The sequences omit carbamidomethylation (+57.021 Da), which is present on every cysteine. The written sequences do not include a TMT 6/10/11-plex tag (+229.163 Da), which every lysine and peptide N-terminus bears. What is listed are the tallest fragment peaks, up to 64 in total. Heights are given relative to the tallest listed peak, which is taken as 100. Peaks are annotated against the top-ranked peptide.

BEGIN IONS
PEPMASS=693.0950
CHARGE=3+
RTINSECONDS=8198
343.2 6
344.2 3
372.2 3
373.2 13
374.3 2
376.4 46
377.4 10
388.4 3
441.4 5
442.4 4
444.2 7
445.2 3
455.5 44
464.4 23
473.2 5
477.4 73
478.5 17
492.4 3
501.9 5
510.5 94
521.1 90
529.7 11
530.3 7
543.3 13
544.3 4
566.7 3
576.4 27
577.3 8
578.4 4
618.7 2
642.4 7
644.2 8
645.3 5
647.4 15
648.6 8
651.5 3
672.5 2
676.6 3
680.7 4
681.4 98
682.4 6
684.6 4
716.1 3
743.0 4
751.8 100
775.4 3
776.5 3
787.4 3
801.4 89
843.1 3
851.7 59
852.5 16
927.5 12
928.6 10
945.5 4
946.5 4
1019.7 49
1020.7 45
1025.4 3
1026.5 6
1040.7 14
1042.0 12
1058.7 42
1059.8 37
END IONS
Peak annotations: b12(2+) 751.8 | y7(2+) 510.5 | b8-H2O(2+) 521.1 | b13(2+) 801.4 | y2 477.4 | b14(2+) 851.7 | y7 1019.7 | y1 376.4 | b8 1058.7 | y3 576.4 | b7-H2O(2+) 464.4 | y2+i 478.5 | y4 647.4 | b8-H2O 1040.7 | b3 543.3 | b8(2+) 529.7 | y1+i 377.4 | y3+i 577.3 | b4 642.4 | b1 343.2 | b7 945.5 | b3+i 544.3 | b11(2+) 716.1 | y5 775.4
Assignment: LVTVTTTIPFQAVTK
Posterior probability: 99%
Modified residues: only the fixed ones; Theoretical neutral mass: 2076.2600 Da; Mass error: +1.5 ppm; Intensity explained: 66%; Source protein: Serine/threonine-protein phosphatase 4 regulatory subunit 2 (PAPYR_7471, A0ABQ8UD30); Protein positions: 848-862; Organism: Paratrimastix pyriformis; Neutral mass: 2076.263 Da; Order not fixed by the main ion series: V2-T3, P9-F10

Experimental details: Organism(s): Paratrimastix pyriformis. Sample conditions: material: cells; tmt channels: differential centrifugation subcellular fractions (LOPIT). Protein digestion was performed with trypsin. Run on Orbitrap Fusion, fragmented with CID. Fragment tolerance: 0.5 m/z.